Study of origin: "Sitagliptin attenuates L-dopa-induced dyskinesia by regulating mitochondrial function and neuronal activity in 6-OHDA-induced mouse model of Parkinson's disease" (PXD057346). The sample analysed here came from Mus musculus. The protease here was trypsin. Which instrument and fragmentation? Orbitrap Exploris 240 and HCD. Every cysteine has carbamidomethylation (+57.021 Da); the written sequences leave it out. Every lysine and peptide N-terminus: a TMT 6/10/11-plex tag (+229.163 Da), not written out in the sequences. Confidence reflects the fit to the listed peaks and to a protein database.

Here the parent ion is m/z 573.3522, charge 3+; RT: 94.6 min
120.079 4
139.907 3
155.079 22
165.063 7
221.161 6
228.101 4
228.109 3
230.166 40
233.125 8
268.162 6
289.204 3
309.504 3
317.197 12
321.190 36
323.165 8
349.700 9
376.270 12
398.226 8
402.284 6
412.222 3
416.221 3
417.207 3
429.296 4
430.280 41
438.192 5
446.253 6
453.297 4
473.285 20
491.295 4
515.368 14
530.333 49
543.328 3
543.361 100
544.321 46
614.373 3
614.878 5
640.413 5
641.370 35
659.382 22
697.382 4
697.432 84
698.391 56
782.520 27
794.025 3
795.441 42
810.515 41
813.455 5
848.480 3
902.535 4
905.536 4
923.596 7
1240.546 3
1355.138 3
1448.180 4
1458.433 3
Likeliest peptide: no reliable match
Measured neutral mass: 1717.035 Da